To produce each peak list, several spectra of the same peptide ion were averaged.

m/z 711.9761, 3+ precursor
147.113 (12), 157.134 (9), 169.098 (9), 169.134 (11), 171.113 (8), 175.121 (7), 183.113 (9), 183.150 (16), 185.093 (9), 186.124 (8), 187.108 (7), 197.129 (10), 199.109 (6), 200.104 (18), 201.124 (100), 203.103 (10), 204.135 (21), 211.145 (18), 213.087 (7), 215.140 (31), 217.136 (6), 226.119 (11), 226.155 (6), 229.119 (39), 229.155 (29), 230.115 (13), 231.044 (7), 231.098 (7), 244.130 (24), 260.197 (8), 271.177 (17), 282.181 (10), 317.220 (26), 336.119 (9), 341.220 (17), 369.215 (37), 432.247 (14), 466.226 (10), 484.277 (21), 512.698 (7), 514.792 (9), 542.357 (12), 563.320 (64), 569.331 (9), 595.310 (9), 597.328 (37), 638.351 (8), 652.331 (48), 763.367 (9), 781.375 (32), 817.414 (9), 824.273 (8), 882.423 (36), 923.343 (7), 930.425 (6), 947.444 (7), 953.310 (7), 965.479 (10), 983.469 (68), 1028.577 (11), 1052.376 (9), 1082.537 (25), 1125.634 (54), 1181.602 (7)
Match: DLMGC(+305.07)QVVTTEGYDLGK [confident]
Calculated mass: 2132.9064 Da | Matched intensity: 45% | Bond coverage: 12 of 16 | Source protein: Ribosome maturation factor RimM (rimM, P0A7X6) | Residues the ladder does not order: D1-L2, M3-Q6
Peak labels: 147.113 [y1] | 171.113 [int(LG)] | 185.093 [int(TT-H2O)] | 186.124 [y2-H2O] | 187.108 [y2-NH3] | 201.124 [a2] | 203.103 [int(TT)] | 204.135 [y2] | 213.087 [int(TE-H2O)] | 229.119 [b2] | 231.098 [int(TE)] | 317.220 [y3] | 336.119 [int(GYD)] | 432.247 [y4] | 595.310 [y5] | 652.331 [y6] | 763.367 [y7-H2O] | 781.375 [y7] | 882.423 [y8] | 953.310 [b6] | 983.469 [y9] | 1082.537 [y10] | 1181.602 [y11]

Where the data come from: The sample was prepared from Escherichia coli. MS2 fragmentation method: HCD.